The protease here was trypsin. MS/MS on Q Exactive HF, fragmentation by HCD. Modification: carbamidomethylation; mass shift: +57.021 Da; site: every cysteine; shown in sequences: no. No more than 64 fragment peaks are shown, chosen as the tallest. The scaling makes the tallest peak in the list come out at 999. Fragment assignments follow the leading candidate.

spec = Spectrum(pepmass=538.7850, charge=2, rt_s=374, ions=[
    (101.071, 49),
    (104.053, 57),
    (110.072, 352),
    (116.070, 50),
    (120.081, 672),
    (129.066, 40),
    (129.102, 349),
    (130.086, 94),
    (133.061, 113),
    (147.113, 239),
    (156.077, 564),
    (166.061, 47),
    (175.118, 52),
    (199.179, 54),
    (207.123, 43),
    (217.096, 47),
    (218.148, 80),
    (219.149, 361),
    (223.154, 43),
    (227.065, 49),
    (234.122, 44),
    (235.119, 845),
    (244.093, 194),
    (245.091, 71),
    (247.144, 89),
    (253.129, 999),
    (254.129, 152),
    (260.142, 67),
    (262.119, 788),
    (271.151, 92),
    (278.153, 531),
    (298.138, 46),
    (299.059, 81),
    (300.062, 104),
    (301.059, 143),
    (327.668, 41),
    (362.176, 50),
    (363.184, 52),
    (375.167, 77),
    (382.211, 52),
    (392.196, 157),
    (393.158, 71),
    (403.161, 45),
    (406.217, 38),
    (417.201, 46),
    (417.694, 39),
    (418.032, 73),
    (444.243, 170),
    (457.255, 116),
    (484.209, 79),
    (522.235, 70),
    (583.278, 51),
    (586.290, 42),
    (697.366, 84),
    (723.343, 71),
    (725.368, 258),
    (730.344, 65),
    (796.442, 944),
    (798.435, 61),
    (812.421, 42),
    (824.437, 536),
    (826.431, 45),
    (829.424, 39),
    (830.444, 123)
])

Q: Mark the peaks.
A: 110.072 (Imm-H); 156.077 (y1); 235.119 (y2-H2O); 253.129 (y2); 271.151 (b2); 327.668 (b7 2+); 363.184 (b8 2+); 725.368 (b8); 796.442 (a9); 824.437 (b9)

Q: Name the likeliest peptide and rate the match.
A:
  NRPGTAGAVPH (confident, 99%)

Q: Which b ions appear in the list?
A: b2, b7, b8 and b9.